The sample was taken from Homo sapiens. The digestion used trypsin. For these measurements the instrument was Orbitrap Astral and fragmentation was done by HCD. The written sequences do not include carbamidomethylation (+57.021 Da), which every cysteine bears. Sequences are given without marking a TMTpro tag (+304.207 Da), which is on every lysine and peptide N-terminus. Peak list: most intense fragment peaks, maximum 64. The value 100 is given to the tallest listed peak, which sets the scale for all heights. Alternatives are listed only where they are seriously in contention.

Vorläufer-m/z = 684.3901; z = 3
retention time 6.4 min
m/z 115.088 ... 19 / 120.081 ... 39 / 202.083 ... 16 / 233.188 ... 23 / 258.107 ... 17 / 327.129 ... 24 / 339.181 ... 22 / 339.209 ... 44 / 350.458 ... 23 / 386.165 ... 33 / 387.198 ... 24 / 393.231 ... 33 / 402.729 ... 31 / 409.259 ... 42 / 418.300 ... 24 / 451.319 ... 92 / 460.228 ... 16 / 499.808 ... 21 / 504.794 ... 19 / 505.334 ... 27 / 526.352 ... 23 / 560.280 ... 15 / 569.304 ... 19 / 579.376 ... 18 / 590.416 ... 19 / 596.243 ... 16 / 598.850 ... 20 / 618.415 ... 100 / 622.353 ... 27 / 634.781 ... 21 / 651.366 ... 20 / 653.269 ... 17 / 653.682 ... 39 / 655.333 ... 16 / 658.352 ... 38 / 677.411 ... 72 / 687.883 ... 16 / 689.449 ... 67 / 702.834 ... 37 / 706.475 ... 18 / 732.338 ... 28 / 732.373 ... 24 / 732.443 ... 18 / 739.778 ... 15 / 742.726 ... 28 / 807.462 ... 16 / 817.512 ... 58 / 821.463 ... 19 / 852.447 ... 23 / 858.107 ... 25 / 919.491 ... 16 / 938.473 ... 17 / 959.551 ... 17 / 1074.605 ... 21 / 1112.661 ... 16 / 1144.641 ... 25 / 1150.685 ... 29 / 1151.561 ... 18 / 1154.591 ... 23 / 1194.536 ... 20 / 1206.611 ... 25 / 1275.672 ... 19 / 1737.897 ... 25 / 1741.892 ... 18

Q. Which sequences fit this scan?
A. LSLAQEQVGGSPEK
Certainty: confident, 99%
Alternative assignments: none in contention

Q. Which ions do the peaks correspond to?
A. 618.415 b3, 451.319 y1, 677.411 y3, 689.449 b4, 817.512 b5, 339.209 y3++, 386.165 int QEQ, 402.729 y5-NH3++, 505.334 b2, 418.300 b1, 1074.605 b7, 590.416 a3, 821.463 y5, 959.551 y7-H2O, 202.083 int GGS

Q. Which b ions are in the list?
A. b1, b2, b3, b4, b5 and b7.